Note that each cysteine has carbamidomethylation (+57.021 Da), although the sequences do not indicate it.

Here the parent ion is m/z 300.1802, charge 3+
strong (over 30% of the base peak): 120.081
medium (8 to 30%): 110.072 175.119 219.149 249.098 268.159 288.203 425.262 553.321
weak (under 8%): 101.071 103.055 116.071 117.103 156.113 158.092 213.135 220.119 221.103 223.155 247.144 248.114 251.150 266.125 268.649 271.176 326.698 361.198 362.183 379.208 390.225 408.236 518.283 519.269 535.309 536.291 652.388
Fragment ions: 101.071 [immonium Q], 110.072 [immonium H], 120.081 [immonium F], 158.092 [y1-NH3+], 175.119 [y1+], 213.135 [y3++], 219.149 [a2+], 223.155 [HI-CO internal], 247.144 [b2+], 251.150 [HI internal], 266.125 [QH internal], 268.649 [y4-NH3++], 271.176 [y2-NH3+], 288.203 [y2+], 326.698 [y5++], 379.208 [QHI internal], 408.236 [y3-NH3+], 425.262 [y3+], 535.309 [y4-H2O+], 536.291 [y4-NH3+], 553.321 [y4+], 652.388 [y5+]
Top hit: VFVQHIR
Assignment confidence: very strong
Modified residues: none
Monoisotopic mass: 897.5185 Da
Explained intensity: 82%
Cleavages seen: 5 of 6
Protein match: Alpha-2u globulin (Mup4l4, F7EMS3)
Residues: 59-65
Taxon: Rattus norvegicus
Precursor neutral mass: 897.519 Da
Residues the ladder does not order: V1-F2

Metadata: Biological source: Rattus norvegicus. Recorded for this sample: method: nanoLC-MS/MS, data-dependent acquisition, label-free. Enzymatic digestion was performed using trypsin.